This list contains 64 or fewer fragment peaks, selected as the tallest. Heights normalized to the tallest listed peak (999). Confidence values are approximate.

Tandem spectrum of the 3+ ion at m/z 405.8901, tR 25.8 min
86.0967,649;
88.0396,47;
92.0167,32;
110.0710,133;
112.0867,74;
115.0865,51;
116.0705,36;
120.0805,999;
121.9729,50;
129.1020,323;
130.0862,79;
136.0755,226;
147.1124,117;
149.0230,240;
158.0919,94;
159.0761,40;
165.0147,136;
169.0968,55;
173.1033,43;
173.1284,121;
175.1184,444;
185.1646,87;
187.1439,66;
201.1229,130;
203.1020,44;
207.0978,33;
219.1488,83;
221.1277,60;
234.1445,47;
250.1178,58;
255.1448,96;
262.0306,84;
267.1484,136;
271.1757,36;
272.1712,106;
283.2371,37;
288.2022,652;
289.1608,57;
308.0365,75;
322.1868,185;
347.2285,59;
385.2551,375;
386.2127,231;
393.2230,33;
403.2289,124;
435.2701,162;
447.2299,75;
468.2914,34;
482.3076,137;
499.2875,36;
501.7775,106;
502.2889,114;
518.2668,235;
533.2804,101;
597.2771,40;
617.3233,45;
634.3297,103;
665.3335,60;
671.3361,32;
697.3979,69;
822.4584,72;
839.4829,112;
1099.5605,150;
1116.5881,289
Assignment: VNYSNRPIPR
Match confidence: 99%
Alternative assignments: n/a
Modified residues: none; Chemical formula: C53H86N18O15; Monoisotopic mass: 1214.6520 Da; Error: -2.9 ppm; Matched intensity: 33%; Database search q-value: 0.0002; Taxon: Schistosoma mansoni
Ion assignments: 86.10 immonium L/I; 175.12 y1; 385.26 y3; 1116.59 y9; 136.08 immonium Y; 1099.56 y9-NH3; 482.31 y4; 839.48 y7; 272.17 y2; 501.78 y8++; 255.14 y2-NH3; 158.09 y1-NH3; 112.09 immonium R-NH3; 822.46 y7-NH3

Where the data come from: The sample was sourced from Schistosoma mansoni. Conditions of this sample: material: male posterior third (back end); time: adult, 45 days after mouse infection; sex: male. Protein cleavage by trypsin.